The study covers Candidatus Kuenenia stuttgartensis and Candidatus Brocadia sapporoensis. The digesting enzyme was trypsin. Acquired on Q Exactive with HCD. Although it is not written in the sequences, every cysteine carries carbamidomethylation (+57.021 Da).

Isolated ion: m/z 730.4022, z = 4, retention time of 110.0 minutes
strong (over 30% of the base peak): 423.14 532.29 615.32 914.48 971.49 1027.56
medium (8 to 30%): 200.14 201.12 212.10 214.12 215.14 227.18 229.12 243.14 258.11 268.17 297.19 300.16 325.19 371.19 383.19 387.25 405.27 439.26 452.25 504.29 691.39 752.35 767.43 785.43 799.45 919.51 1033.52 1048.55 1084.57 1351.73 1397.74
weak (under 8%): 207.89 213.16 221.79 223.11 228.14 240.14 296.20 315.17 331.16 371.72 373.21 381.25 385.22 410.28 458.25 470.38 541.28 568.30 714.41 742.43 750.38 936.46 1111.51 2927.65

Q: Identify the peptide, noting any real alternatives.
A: RDIFPLGDILADALGPGLLGEAVYSAFK, 99%

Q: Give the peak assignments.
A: 452.25 = y4 | 615.32 = y5 | 785.43 = y7 | 971.49 = y9 | 1084.57 = y10 | 1351.73 = y13 | 385.22 = b3 | 532.29 = b4 | 315.17 = b5 2+ | 742.43 = b6 | 371.72 = b6 2+ | 799.45 = b7 | 914.48 = b8 | 1027.56 = b9 | 1397.74 = b13 | 201.12 = DI-CO internal | 212.10 = GPG internal | 227.18 = IL internal | 229.12 = DI internal | 258.11 = ADA internal | 268.17 = PLG internal | 300.16 = LAD internal | 325.19 = LGPG internal | 371.19 = LADA internal | 381.25 = PGLL internal | 383.19 = PLGD internal

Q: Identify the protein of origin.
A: Putative hydroxylamine oxidoreductase hao (hao, Q1Q5N7, Kuenenia stuttgartiensis), residues 431 to 458.

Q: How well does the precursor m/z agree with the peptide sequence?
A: The deviation from the calculated m/z of 730.3970 is +7.1 ppm.

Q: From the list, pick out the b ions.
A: b3, b4, b5, b6, b7, b8, b9 and b13.